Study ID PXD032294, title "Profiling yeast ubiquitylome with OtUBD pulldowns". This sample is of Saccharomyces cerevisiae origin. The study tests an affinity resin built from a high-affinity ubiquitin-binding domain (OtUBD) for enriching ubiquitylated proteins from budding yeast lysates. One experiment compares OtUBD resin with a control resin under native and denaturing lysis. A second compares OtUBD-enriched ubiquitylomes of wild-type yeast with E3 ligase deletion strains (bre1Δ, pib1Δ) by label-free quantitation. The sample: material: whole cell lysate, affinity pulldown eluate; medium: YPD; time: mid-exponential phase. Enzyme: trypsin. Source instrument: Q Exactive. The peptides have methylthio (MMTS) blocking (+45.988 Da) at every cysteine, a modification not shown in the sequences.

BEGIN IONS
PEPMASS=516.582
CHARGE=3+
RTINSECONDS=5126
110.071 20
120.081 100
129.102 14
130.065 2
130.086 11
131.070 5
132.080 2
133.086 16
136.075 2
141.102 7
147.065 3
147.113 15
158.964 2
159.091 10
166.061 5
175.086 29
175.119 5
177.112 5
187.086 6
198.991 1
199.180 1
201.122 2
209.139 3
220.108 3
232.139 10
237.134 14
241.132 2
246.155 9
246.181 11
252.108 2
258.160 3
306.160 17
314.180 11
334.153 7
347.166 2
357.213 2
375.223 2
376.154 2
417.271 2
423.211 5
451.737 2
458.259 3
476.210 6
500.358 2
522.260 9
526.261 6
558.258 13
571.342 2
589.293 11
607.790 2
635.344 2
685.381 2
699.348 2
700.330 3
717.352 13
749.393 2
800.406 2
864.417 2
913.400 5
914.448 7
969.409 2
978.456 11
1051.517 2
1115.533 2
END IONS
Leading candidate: FWVHNDNLM[Oxidation]EVK
Est. probability: 0.99
PTMs: oxidation on M9
Molecular formula: C70H102N18O20S
Calculated monoisotopic mass: 1546.7238 Da
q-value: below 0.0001
Organism: Saccharomyces cerevisiae
Assigned peaks:
imm. H 110.071
imm. F 120.081
y(1)-H2O 129.102
y(1)-NH3 130.086
y(1) 147.113
imm. W 159.091
int. VH-CO 209.139
int. VH 237.134
y(2) 246.181
int. HN 252.108
a(2) 306.160
b(2) 334.153
y(3)-H2O 357.213
y(3) 375.223
int. M[Oxidation]EV 376.154
int. WVH 423.211
y(4)-CH4SO 458.259
y(4) 522.260
y(9)-CH4SO²⁺ 526.261
y(9)²⁺ 558.258
y(5)-CH4SO 571.342
y(10)²⁺ 607.790
y(5) 635.344
y(6) 749.393
y(7) 864.417
b(7) 913.400
y(8) 978.456
y(9)-CH4SO 1051.517
y(9) 1115.533